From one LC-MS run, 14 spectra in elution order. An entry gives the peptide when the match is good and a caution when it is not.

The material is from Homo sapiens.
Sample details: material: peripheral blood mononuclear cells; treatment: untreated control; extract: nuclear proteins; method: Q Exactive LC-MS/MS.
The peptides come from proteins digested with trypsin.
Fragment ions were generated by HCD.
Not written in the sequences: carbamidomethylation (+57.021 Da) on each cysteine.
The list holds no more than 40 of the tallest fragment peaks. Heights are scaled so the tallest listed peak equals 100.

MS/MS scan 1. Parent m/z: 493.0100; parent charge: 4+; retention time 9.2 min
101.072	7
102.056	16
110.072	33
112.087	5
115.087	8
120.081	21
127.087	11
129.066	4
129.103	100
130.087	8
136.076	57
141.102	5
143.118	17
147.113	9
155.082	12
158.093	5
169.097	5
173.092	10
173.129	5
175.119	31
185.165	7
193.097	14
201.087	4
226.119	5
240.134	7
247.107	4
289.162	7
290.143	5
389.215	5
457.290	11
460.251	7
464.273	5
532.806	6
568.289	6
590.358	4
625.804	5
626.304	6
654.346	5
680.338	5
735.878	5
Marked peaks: [(175.119, "y1"), (464.273, "y8^2"), (532.806, "y9^2"), (654.346, "y11^2"), (735.878, "y12^2"), (201.087, "b2"), (158.093, "y1-17"), (173.092, "a2"), (102.056, "imm E"), (110.072, "imm H"), (112.087, "imm R-17"), (136.076, "imm Y")]
Rank 1: AEKGLYNEHTVDRAPLR
Confidence: 0.90

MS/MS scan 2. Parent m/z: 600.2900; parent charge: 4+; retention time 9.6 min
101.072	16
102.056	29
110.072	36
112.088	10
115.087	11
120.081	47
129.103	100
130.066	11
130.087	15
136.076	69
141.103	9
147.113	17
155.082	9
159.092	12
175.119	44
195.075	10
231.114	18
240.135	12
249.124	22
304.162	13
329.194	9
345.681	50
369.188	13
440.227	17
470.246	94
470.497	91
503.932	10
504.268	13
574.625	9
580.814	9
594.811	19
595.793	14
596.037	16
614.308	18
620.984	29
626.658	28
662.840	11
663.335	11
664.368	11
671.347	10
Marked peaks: [(175.119, "y1"), (304.162, "y2"), (345.681, "y5^2"), (671.347, "y11^2"), (503.932, "y13^3"), (626.658, "y16^3"), (614.308, "y10-17^2"), (662.840, "y11-17^2"), (102.056, "a1"), (249.124, "a2"), (595.793, "prec-18^4"), (596.037, "prec-17^4"), (329.194, "TRA internal"), (369.188, "DPR internal"), (440.227, "PRDA internal"), (112.088, "imm R-17"), (120.081, "imm F"), (504.268, "y13^3+i")]
Rank 1: EFEDPRDAPPPTRAETREER
Confidence: 0.90

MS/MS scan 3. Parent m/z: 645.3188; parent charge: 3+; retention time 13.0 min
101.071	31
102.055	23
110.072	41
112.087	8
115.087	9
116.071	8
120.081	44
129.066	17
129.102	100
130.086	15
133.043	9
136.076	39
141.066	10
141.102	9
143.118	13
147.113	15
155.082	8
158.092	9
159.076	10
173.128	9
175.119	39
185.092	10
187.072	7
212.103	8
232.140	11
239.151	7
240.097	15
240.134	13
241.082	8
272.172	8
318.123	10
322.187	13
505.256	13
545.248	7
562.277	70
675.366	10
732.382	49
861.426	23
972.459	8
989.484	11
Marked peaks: [(175.119, "y1"), (505.256, "y4"), (562.277, "y5"), (675.366, "y6"), (732.382, "y7"), (861.426, "y8"), (989.484, "y9"), (158.092, "y1-17"), (318.123, "y2-17"), (545.248, "y5-17"), (972.459, "y9-17"), (239.151, "b2-18"), (240.134, "b2-17"), (120.081, "b2-18^2"), (101.071, "a1"), (129.066, "GA internal"), (141.066, "TG-18 internal"), (159.076, "TG internal"), (187.072, "EG internal"), (102.055, "imm E"), (112.087, "imm R-17"), (133.043, "imm C(cam)")]
Rank 1: QKTTETGAQQEGIGGLCR
Confidence: 0.90

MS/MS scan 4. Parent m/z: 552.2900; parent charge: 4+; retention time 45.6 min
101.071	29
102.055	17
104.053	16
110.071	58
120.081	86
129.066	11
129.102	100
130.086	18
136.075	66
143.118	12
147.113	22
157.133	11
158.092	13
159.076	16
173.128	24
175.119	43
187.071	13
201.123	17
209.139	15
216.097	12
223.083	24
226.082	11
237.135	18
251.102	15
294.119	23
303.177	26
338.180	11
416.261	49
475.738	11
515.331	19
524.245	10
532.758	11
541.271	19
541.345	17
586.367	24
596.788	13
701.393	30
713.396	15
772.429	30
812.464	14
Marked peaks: [(175.119, "y1"), (303.177, "y3"), (416.261, "y4"), (515.331, "y5"), (586.367, "y6"), (701.393, "y7"), (772.429, "y8"), (237.135, "b2"), (475.738, "b8^2"), (532.758, "b9^2"), (596.788, "b10^2"), (158.092, "y1-17"), (524.245, "b9-17^2"), (209.139, "a2"), (101.071, "imm Q"), (102.055, "imm E"), (110.071, "imm H")]
Rank 1: HVQKQEAENQQLADAVLAGR at M+1
Confidence: 0.90

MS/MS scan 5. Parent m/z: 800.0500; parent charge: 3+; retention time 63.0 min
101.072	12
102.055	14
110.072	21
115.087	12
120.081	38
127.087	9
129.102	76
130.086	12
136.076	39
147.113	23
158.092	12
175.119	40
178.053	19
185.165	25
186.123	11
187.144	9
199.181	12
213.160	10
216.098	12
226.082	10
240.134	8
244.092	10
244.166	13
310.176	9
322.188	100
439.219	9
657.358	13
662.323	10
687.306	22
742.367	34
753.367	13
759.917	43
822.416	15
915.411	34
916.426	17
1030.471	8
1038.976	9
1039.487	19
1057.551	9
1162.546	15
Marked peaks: [(175.119, "y1"), (322.188, "y2"), (822.416, "y7"), (742.367, "y12^2"), (687.306, "b6"), (915.411, "b8"), (1038.976, "b18^2"), (158.092, "y1-17"), (1162.546, "y10-18"), (1030.471, "b18-17^2"), (101.072, "imm Q"), (120.081, "imm F"), (1039.487, "b18^2+i")]
Rank 1: NRDVSDLDFRDKDGTQVDFR
Confidence: 0.90

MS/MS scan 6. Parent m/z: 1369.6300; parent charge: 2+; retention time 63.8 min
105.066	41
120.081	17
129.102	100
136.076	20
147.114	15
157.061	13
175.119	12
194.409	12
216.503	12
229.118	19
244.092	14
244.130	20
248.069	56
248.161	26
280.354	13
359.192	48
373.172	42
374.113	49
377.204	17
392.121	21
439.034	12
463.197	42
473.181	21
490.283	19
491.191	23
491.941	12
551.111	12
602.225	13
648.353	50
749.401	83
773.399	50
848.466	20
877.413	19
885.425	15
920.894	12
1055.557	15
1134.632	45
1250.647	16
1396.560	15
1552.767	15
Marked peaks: [(147.114, "y1"), (248.161, "y2"), (377.204, "y3"), (490.283, "y4"), (648.353, "y6"), (749.401, "y7"), (848.466, "y8"), (1134.632, "y11"), (248.069, "b2"), (392.121, "b4"), (491.191, "b5"), (129.102, "y1-18"), (359.192, "y3-18"), (374.113, "b4-18"), (473.181, "b5-18"), (602.225, "b6-18"), (463.197, "a5"), (229.118, "VE internal"), (244.130, "SGV internal"), (373.172, "SGVE internal"), (120.081, "imm F")]
Rank 1: SCSGVEFSTSGSSNTDTGKVTGTLETK at M+1
Confidence: 0.90

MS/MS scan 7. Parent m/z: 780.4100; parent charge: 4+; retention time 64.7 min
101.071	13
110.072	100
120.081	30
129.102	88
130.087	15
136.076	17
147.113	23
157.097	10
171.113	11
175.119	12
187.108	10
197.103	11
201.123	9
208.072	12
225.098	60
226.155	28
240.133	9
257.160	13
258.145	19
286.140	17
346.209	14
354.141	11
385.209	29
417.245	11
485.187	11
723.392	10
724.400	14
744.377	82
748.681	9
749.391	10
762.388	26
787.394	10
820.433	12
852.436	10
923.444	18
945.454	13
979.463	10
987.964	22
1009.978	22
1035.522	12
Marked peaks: [(147.113, "y1"), (346.209, "y3"), (417.245, "y4"), (749.391, "y7"), (820.433, "y8"), (1035.522, "y10"), (787.394, "y16^2"), (157.097, "b2"), (385.209, "b4"), (723.392, "b14^2"), (130.087, "y1-17"), (257.160, "y2-18"), (258.145, "y2-17"), (129.102, "a2"), (171.113, "GL internal"), (187.108, "VS internal"), (197.103, "SH-28 internal"), (201.123, "VT internal"), (225.098, "SH internal"), (226.155, "PK internal"), (286.140, "GLD internal"), (101.071, "imm Q"), (110.072, "imm H"), (120.081, "imm F")]
Rank 1: VGLDVTPKPTSNVHVSVAGSHSQAANFAAQK at M+1
Confidence: 0.90

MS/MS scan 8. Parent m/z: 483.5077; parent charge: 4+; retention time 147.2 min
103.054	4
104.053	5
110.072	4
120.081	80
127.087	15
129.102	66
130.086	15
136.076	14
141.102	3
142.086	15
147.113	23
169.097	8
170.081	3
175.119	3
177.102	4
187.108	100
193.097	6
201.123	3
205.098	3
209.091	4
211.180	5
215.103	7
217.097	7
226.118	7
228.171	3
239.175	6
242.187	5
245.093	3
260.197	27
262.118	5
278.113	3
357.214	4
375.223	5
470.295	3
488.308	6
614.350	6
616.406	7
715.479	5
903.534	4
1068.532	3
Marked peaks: [(147.113, "y1"), (260.197, "y2"), (375.223, "y3"), (488.308, "y4"), (616.406, "y5"), (903.534, "y8"), (215.103, "b2"), (129.102, "y1-18"), (130.086, "y1-17"), (242.187, "y2-18"), (357.214, "y3-18"), (470.295, "y4-18"), (187.108, "a2"), (177.102, "GF-28 internal"), (205.098, "GF internal"), (228.171, "VK internal"), (262.118, "FN internal"), (278.113, "GYG internal"), (104.053, "imm M"), (120.081, "imm F"), (136.076, "imm Y")]
Rank 1: DVFNKGYGFGMVKIDLK
Confidence: 0.99

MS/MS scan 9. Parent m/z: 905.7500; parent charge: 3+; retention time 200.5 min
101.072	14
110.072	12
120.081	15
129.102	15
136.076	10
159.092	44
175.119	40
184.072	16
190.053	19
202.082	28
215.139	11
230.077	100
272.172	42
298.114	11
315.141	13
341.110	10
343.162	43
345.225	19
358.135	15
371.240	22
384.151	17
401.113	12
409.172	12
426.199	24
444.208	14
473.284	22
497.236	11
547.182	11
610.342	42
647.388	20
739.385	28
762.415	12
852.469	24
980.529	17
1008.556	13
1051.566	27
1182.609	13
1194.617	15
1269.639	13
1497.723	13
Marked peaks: [(175.119, "y1"), (345.225, "y3"), (473.284, "y4"), (610.342, "y5"), (739.385, "y6"), (852.469, "y7"), (980.529, "y8"), (1051.566, "y9"), (1182.609, "y10"), (1269.639, "y11"), (1497.723, "y13"), (230.077, "b2"), (343.162, "b3"), (444.208, "b4"), (426.199, "b4-18"), (497.236, "b5-18"), (202.082, "a2"), (215.139, "IT internal"), (101.072, "imm Q"), (110.072, "imm H"), (159.092, "imm W")]
Rank 1: NDITAWQECVNNSMAQLEHQAVR at M+1
Confidence: 0.60
Alternatives: NDITAWQ[Deamidated]ECVNNSMAQLEHQAVR (confidence 0.25)

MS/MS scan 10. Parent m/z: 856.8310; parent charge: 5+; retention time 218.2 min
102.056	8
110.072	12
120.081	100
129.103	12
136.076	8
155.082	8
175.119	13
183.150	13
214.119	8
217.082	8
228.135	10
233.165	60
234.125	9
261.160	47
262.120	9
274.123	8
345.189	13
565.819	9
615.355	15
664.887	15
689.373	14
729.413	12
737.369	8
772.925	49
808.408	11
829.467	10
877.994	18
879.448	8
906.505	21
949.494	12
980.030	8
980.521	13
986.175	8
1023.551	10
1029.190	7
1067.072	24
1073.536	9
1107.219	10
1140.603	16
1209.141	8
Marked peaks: [(175.119, "y1"), (689.373, "y5"), (345.189, "y5^2"), (565.819, "y9^2"), (615.355, "y10^2"), (664.887, "y11^2"), (729.413, "y12^2"), (772.925, "y13^2"), (829.467, "y14^2"), (877.994, "y15^2"), (906.505, "y16^2"), (1023.551, "y18^2"), (1067.072, "y19^2"), (1140.603, "y20^2"), (1209.141, "y21^2"), (261.160, "b2"), (233.165, "a2"), (155.082, "GP internal"), (214.119, "VGG internal"), (217.082, "TD internal"), (228.135, "LN internal"), (234.125, "NF-28 internal"), (262.120, "NF internal"), (102.056, "imm E"), (110.072, "imm H"), (120.081, "imm F")]
Rank 1: LFVGGLNFNTDEQALEDHFSSFGPISEVVVVKDRETQR
Confidence: 0.90

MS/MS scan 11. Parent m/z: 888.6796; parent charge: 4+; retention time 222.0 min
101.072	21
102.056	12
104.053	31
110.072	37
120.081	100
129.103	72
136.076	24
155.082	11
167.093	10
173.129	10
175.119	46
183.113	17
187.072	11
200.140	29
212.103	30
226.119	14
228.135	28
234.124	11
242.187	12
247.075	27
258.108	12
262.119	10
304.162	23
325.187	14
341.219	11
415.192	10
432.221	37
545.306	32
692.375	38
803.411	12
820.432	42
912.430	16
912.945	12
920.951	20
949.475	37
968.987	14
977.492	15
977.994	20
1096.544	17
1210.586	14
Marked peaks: [(175.119, "y1"), (304.162, "y2"), (432.221, "y3"), (545.306, "y4"), (692.375, "y5"), (820.432, "y6"), (949.475, "y7"), (1096.544, "y8"), (1210.586, "y9"), (228.135, "b2"), (341.219, "b3"), (920.951, "b16^2"), (977.492, "b17^2"), (415.192, "y3-17"), (803.411, "y6-17"), (912.430, "b16-17^2"), (968.987, "b17-17^2"), (101.072, "a1"), (200.140, "a2"), (187.072, "DA internal"), (234.124, "NF-28 internal"), (242.187, "LK internal"), (247.075, "MD internal"), (258.108, "EQ internal"), (262.119, "NF internal"), (102.056, "imm E"), (104.053, "imm M"), (110.072, "imm H"), (120.081, "imm F"), (977.994, "b17^2+i")]
Rank 1: QVLKFTLDCTHPVEDGIMDAANFEQFLQER
Confidence: 0.90

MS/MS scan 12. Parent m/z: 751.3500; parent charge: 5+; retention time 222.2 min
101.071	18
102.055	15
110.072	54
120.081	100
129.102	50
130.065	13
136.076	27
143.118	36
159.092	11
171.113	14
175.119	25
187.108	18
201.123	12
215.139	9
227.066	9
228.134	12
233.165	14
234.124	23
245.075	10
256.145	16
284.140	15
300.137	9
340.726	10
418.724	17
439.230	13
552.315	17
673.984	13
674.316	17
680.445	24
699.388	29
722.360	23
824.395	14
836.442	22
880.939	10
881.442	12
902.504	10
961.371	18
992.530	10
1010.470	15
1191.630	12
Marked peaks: [(175.119, "y1"), (439.230, "y3"), (552.315, "y4"), (699.388, "y5"), (836.442, "y6"), (418.724, "y6^2"), (992.530, "y8"), (1191.630, "y11"), (722.360, "y13^2"), (1010.470, "y18^2"), (673.984, "y18^3"), (171.113, "b2"), (143.118, "a2"), (187.108, "SV internal"), (201.123, "LS internal"), (215.139, "TI internal"), (227.066, "ED-18 internal"), (228.134, "VQ internal"), (245.075, "ED internal"), (256.145, "PW-28 internal"), (284.140, "PW internal"), (101.071, "imm Q"), (102.055, "imm E"), (110.072, "imm H"), (120.081, "imm F"), (136.076, "imm Y"), (159.092, "imm W"), (674.316, "y18^3+i")]
Rank 1: GLPWSCSVEDVQN[Deamidated]FLSDCTIHDGAAGVHFIYTR
Confidence: 0.35
Alternatives: GLPWSCSVEDVQNFLSDCTIHDGAAGVHFIYTR at M+1 (confidence 0.30); GLPWSCSVEDVQ[Deamidated]NFLSDCTIHDGAAGVHFIYTR (confidence 0.20)

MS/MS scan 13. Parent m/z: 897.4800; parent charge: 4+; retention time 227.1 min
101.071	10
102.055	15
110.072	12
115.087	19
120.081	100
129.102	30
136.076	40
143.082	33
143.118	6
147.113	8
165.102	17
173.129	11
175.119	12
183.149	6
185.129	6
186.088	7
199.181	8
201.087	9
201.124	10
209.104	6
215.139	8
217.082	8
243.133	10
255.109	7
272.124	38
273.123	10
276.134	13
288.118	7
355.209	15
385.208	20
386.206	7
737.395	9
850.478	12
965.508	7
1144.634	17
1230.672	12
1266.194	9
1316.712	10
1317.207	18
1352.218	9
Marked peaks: [(175.119, "y1"), (737.395, "y6"), (850.478, "y7"), (965.508, "y8"), (1144.634, "y20^2"), (1316.712, "y24^2"), (1352.218, "y25^2"), (143.082, "b2"), (272.124, "b3"), (385.208, "b4"), (115.087, "a2"), (173.129, "SL-28 internal"), (185.129, "IA internal"), (201.087, "AE internal"), (201.124, "SL internal"), (215.139, "EL-28 internal"), (243.133, "EL internal"), (101.071, "imm Q"), (102.055, "imm E"), (136.076, "imm Y"), (1317.207, "y24^2+i")]
Rank 1: AAELIAN[Deamidated]SLATAGDGLIELRKLEAAEDIAYQLSR
Confidence: 0.85

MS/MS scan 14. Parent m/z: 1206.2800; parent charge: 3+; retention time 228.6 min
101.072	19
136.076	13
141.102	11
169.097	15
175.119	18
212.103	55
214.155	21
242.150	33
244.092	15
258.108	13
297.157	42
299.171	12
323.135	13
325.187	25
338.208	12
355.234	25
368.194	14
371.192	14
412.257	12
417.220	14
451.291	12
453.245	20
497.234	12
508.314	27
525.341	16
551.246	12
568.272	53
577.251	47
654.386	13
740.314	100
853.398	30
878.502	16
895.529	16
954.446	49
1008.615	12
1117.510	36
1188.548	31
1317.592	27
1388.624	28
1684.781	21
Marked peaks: [(175.119, "y1"), (417.220, "y3"), (577.251, "y4"), (740.314, "y5"), (853.398, "y6"), (954.446, "y7"), (1117.510, "y8"), (1188.548, "y9"), (1317.592, "y10"), (1388.624, "y11"), (1684.781, "y14"), (242.150, "b2"), (355.234, "b3"), (525.341, "b5"), (895.529, "b8"), (1008.615, "b9"), (338.208, "b3-17"), (451.291, "b4-17"), (508.314, "b5-17"), (878.502, "b8-17"), (101.072, "a1"), (214.155, "a2"), (141.102, "PA-28 internal"), (169.097, "PA internal"), (212.103, "PN internal"), (244.092, "NE internal"), (258.108, "QE internal"), (297.157, "PAQ internal"), (299.171, "GIQ internal"), (325.187, "PNI internal"), (368.194, "PAQA internal"), (371.192, "IQE internal"), (412.257, "LGIQ internal"), (453.245, "PNIQ internal"), (497.234, "PAQAE internal"), (568.272, "PNIQD internal"), (136.076, "imm Y")]
Rank 1: QILLGIQELLNEPNIQDPAQAEAYTIYCQNR at M+1
Confidence: 0.85